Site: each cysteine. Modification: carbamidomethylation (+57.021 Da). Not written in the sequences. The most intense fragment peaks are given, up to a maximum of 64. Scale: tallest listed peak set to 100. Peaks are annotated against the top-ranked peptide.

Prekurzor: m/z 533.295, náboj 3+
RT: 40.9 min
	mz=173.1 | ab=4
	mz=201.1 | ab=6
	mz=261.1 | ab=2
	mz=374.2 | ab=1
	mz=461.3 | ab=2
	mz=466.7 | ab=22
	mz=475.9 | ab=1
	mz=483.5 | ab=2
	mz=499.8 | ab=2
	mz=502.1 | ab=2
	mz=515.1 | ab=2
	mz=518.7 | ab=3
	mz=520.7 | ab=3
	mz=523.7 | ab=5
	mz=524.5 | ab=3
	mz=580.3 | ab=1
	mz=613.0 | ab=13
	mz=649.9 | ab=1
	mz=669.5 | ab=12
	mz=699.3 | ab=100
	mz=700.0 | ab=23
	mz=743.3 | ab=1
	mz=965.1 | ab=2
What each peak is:
- y8^2, 483.5
- y11^2 +RYL, 699.3
- y11^3, 466.7
- b2 +SL, 201.1
- b10^2, 613.0
- b11^2 +N, 669.5
- a2, 173.1
Best candidate: SLRYLNISYNNLK
Probability correct: 90%
Alternatives: none in contention
Formula: C72H116N20O21
Calculated monoisotopic mass: 1596.8624 Da
Share of listed intensity explained: 75%
Protein's organism: Mus musculus
Residues the ladder does not order: S1-L2, R3-L5, N6-N10, L12-K13

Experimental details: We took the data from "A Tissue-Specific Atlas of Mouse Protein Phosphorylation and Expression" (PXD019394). This sample is of Mus musculus origin. Conditions of this sample: run type: fraction series; material: testis; extract: phosphopeptides, SCX-IMAC enrichment; fraction: 11. The peptides result from digestion with trypsin. Peptides were fragmented with CID and the spectra were recorded on LTQ Orbitrap. The fragment scans are low resolution (about ±0.5 m/z).